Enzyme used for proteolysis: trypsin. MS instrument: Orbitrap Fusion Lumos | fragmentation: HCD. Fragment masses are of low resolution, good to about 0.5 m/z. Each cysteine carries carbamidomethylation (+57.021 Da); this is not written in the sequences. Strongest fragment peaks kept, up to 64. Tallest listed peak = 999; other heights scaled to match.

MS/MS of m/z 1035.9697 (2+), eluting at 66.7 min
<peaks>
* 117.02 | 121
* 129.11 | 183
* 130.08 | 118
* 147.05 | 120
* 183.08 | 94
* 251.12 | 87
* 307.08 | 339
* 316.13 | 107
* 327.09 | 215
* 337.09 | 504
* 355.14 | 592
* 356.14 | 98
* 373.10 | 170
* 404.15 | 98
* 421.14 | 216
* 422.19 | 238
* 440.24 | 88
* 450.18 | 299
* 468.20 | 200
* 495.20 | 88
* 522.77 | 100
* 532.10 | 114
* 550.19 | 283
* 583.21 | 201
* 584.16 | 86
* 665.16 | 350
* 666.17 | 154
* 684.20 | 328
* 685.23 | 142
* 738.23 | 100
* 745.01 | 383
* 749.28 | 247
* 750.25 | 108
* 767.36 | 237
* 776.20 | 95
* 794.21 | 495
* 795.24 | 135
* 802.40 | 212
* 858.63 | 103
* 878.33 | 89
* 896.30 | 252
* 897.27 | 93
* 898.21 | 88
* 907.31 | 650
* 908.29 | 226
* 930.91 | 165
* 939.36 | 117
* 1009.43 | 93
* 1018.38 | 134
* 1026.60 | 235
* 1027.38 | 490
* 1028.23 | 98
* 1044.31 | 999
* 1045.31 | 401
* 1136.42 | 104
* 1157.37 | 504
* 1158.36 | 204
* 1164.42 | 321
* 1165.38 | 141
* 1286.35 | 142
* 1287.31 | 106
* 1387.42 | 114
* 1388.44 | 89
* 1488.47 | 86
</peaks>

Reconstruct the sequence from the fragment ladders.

Precursor record: m/z 1035.9697 | charge 2+ | neutral mass 2069.925 Da.

We read the y series from the C-terminus, starting from water plus a proton (19.018):
y1 147.05: +128.03 = K/Q
y2 307.08: +160.03 = C(+57.02)
y3 421.14: +114.06 = N
y4 550.19: +129.05 = E
y5 665.16: +114.97 = D
y6 794.21: +129.05 = E
y7 907.31: +113.10 = L/I
y8 1044.31: +137.00 = H
y9 1157.37: +113.06 = L/I
y10 1286.35: +128.98 = E
y11 1387.42: +101.07 = T
y12 1488.47: +101.05 = T
MH+ exceeds the last y ion by 582.46, corresponding to an unread stretch

The b series goes from the N-terminus, and its starting value is a proton (1.007):
b? 355.14: +354.13 = an unread stretch
b? 468.20: +113.06 = L/I
b? 583.21: +115.01 = D
b? 684.20: +100.99 = T
b? 1164.42: +480.22 = an unread stretch

Putting the steps together: [354.13 Da]LDTTELHLEDENC(K/Q). This is not a full sequence. Mass does not tell L from I, so L stands for either.

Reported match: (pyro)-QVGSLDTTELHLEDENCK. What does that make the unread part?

Gap 354.13 -> (pyro)-QVGS (354.154)
The whole peptide comes to 2069.921 Da, against 2069.925 measured.

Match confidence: 99%
Marked peaks:
129.11  y1-H2O
147.05  y1
183.08  a2
251.12  b3-NH3
307.08  y2
327.09  a4
337.09  b4-H2O
355.14  b4
356.14  b4 13C
404.15  y3-NH3
421.14  y3
440.24  a5
450.18  b5-H2O
468.20  b5
532.10  y4-H2O
550.19  y4
583.21  b6
584.16  b6 13C
665.16  y5
684.20  b7
685.23  b7 13C
745.01  y12^2
767.36  b8-H2O
776.20  y6-H2O
794.21  y6
795.24  y6 13C
802.40  y13^2
896.30  b9-H2O
907.31  y7
908.29  y7 13C
930.91  y16^2
1009.43  b10-H2O
1044.31  y8
1045.31  y8 13C
1157.37  y9
1158.36  y9 13C
1164.42  b11
1165.38  b11 13C
1286.35  y10
1287.31  y10 13C
1387.42  y11
1388.44  y11 13C
1488.47  y12